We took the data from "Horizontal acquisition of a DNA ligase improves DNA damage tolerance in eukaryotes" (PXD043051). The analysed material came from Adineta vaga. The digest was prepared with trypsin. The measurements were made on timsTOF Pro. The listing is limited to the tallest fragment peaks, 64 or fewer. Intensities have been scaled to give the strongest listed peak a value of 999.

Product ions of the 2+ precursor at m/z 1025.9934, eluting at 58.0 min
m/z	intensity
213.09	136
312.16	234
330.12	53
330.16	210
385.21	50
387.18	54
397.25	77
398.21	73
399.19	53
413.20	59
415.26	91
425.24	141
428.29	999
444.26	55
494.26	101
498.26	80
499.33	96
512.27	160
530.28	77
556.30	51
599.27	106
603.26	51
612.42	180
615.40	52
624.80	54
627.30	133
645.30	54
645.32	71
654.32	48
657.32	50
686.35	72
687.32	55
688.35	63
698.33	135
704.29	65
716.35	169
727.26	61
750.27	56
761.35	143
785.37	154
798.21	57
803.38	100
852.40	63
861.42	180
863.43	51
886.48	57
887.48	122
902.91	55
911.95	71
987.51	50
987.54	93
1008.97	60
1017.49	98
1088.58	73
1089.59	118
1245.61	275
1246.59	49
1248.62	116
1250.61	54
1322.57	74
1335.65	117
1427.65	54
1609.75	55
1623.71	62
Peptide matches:
  ETVLSN[Deamidated]ASC[Carbamidomethyl]TTNC[Carbamidomethyl]LAPLAK	0.99
PTMs: deamidation on N6, carbamidomethylation on C9 and carbamidomethylation on C13
Calculated monoisotopic mass: 2049.9711 Da
Mass error: +0.6 ppm
Intensity explained: 62%
Bond coverage: 11 of 18
Precursor neutral mass: 2049.972 Da
Order not fixed by the main ion series: E1-V3, L4-S5, N12-C13, P16-K19
Peak identities: b2-H2O+ (213.09), b3-H2O+ (312.16), b3+ (330.16), b4-H2O+ (425.24), y4+ (428.29), y9++ (494.26), y5+ (499.33), b5-H2O+ (512.27), b5+ (530.28), y6+ (612.42), y11++ (624.80), b6-H2O+ (627.30), b6+ (645.30), a7+ (688.35), b7-H2O+ (698.33), b7+ (716.35), y14++ (761.35), b8-H2O+ (785.37), b8+ (803.38), y16-H2O++ (852.40), y16++ (861.42), y8+ (886.48), y9+ (987.54), parent-NH3++ (1017.49), y10+ (1088.58), y11+ (1248.62), y12+ (1335.65), b15+ (1623.71)